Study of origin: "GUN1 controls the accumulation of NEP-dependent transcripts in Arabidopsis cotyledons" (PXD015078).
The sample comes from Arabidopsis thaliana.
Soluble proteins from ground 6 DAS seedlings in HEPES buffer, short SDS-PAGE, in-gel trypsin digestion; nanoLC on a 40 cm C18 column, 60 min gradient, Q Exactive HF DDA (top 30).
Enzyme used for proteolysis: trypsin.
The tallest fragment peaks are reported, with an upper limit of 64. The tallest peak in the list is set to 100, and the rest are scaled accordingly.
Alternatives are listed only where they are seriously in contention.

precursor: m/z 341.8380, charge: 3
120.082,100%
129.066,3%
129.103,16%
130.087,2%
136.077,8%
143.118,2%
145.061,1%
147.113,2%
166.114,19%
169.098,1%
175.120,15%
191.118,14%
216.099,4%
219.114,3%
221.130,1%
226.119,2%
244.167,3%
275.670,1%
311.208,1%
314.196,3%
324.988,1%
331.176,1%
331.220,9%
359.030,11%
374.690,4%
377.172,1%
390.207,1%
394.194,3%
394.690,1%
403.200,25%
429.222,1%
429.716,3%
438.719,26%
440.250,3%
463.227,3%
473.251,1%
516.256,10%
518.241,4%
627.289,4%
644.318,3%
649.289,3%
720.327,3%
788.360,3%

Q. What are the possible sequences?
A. FAGSQSDRR - near certain

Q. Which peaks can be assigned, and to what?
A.
imm(F)	120.08
AG internal	129.07
GS internal	145.06
y2^2	166.11
y1	175.12
a2	191.12
SQ internal	216.10
b2	219.11
y2-NH3	314.20
y5^2	331.18
y2	331.22
y6^2	374.69
y7-H2O^2	394.19
y7-NH3^2	394.69
y7^2	403.20
y3-NH3	429.22
y8-H2O^2	429.72
y8^2	438.72
y4-NH3	516.26
y5-NH3	644.32
y7-NH3	788.36

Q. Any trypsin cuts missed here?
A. Count: 1. Location: after R8.